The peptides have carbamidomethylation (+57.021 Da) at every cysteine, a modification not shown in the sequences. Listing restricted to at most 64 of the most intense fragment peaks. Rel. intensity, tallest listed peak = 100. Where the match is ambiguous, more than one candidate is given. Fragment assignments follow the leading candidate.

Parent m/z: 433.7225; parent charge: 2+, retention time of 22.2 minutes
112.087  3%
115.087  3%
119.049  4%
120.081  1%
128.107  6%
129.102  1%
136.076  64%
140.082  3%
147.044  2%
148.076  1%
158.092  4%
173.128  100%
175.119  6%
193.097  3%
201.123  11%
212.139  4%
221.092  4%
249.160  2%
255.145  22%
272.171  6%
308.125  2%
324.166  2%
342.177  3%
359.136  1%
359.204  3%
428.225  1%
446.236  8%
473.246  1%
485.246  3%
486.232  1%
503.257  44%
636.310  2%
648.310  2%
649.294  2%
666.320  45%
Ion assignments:
- 175.119: y1
- 272.171: y2
- 359.204: y3
- 446.236: y4
- 503.257: y5
- 666.320: y6
- 201.123: b2
- 158.092: y1-NH3
- 255.145: y2-NH3
- 342.177: y3-NH3
- 428.225: y4-H2O
- 485.246: y5-H2O
- 486.232: y5-NH3
- 648.310: y6-H2O
- 649.294: y6-NH3
- 173.128: a2
- 193.097: internal-YG-CO
- 221.092: internal-YG
- 308.125: internal-YGS
- 112.087: R-NH3 immonium
- 136.076: Y immonium
Top hit: SLYGSSPR, very high, 99%
Modified residues: none
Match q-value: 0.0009
Precursor neutral mass: 865.430 Da

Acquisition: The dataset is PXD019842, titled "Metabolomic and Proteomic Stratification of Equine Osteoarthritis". Organism of origin: Equus caballus. Conditions of this sample: material: synovial fluid; extract: native (no depletion). Proteins were cut into peptides with trypsin. The peptides were measured on Q Exactive.